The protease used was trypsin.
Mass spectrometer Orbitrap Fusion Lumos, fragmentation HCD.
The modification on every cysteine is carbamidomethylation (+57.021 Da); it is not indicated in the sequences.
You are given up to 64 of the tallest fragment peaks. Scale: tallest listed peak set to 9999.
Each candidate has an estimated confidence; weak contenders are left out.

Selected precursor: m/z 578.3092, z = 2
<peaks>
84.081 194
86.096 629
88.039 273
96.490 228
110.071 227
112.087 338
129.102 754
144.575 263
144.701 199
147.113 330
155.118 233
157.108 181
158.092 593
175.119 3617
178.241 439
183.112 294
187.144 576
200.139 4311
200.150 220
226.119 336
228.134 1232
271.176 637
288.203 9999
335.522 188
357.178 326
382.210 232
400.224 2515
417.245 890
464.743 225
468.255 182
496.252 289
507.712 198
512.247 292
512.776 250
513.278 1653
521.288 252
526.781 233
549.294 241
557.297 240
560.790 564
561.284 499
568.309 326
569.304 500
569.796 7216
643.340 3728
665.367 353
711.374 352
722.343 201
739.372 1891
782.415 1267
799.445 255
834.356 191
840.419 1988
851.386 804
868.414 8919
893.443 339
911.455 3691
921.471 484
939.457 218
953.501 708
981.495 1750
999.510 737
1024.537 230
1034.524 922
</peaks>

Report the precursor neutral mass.
1154.604 Da, the result of (m/z minus 1.00728) times 2.

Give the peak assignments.
86.10: imm L/I; 112.09: imm R-NH3; 157.11: y1-H2O; 158.09: y1-NH3; 175.12: y1; 200.14: a2; 228.13: b2; 271.18: y2-NH3; 288.20: y2; 357.18: b3; 400.22: y6++; 417.25: y3; 464.74: y7++; 496.25: b4-NH3; 512.25: int(ERPE); 512.78: y8-NH3++; 513.28: b4; 521.29: y8++; 569.30: precursor-H2O++; 569.80: precursor-NH3++; 643.34: y5; 711.37: a6; 722.34: b6-NH3; 739.37: b6; 782.42: y6-NH3; 799.45: y6; 840.42: a7; 851.39: b7-NH3; 868.41: b7; 911.46: y7-NH3; 953.50: a8; 981.50: b8; 1024.54: y8-NH3

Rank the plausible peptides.
NIERPEELR, probability 99%

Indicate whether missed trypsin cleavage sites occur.
It has none.

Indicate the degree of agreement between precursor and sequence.
The deviation from the calculated m/z of 578.3095 is -0.5 ppm.